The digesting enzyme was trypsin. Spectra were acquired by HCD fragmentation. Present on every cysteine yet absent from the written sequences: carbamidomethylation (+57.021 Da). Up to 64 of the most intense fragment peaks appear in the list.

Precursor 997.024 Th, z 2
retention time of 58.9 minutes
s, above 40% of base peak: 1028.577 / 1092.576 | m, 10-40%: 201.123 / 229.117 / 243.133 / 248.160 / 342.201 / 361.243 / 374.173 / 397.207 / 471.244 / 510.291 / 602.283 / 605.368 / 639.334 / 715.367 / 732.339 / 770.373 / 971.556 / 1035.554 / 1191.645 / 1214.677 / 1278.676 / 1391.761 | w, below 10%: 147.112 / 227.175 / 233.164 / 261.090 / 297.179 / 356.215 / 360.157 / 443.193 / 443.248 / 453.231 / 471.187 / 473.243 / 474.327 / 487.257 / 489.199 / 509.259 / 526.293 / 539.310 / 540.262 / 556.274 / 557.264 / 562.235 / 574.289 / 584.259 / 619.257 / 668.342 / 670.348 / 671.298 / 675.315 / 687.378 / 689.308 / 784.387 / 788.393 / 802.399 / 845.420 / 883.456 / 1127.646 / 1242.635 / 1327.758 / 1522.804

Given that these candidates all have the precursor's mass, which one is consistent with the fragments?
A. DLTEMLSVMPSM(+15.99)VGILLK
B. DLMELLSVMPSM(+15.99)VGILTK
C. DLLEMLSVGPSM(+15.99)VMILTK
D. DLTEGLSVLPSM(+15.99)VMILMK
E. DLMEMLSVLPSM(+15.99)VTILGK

DLLEMLSVGPSM(+15.99)VMILTK, option C.

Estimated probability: 98%
Peak identities:
m/z 147.112: y1
m/z 248.160: y2
m/z 361.243: y3
m/z 474.327: y4
m/z 605.368: y5
m/z 1035.554: y9
m/z 1092.576: y10
m/z 1191.645: y11
m/z 1278.676: y12
m/z 1391.761: y13
m/z 1522.804: y14
m/z 229.117: b2
m/z 342.201: b3
m/z 471.244: b4
m/z 602.283: b5
m/z 715.367: b6
m/z 802.399: b7
m/z 971.556: y9-CH4SO
m/z 1028.577: y10-CH4SO
m/z 1127.646: y11-CH4SO
m/z 1214.677: y12-CH4SO
m/z 1327.758: y13-CH4SO
m/z 687.378: y13-H2O++
m/z 453.231: b4-H2O
m/z 784.387: b7-H2O
m/z 883.456: b8-H2O
m/z 201.123: a2
m/z 443.248: a4
m/z 574.289: a5
m/z 227.175: internal-LL
m/z 243.133: internal-LE
m/z 261.090: internal-EM
m/z 356.215: internal-LLE
m/z 374.173: internal-LEM
m/z 487.257: internal-LLEM
m/z 562.235: internal-PSM(+15.99)VM
m/z 675.315: internal-PSM(+15.99)VMI